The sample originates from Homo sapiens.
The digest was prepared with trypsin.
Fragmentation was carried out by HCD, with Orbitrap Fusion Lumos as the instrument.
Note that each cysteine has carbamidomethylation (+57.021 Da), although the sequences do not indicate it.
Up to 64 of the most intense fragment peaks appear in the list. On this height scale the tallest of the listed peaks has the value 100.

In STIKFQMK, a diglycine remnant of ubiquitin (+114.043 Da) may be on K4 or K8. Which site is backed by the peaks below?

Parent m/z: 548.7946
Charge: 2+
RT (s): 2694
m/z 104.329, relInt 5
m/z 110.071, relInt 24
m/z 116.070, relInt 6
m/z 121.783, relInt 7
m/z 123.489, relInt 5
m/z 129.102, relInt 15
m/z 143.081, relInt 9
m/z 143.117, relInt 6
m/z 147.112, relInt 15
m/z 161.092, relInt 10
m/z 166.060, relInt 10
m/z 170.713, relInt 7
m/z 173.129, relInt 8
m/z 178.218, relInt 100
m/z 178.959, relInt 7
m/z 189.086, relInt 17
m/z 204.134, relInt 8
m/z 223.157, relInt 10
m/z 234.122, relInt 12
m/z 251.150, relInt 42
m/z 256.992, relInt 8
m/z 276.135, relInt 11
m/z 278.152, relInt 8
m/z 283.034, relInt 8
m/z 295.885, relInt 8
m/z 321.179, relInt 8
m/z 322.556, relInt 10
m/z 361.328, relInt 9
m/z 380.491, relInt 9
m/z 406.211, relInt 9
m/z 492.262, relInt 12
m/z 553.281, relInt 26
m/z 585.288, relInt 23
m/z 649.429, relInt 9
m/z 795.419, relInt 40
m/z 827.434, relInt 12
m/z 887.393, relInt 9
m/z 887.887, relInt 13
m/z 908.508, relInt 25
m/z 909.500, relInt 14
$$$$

A fit to y1 at 147.112, y3 at 406.211 and y4 at 553.281 is obtained with K4 and not with K8. The peptide is STIK(+114.04)FQMK, with the modification on K4.

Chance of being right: 99%
Fragment annotation: 147.11 -> y1, 278.15 -> y2, 406.21 -> y3, 553.28 -> y4, 795.42 -> y5, 908.51 -> y6, 189.09 -> b2, 129.10 -> y1-H2O, 161.09 -> a2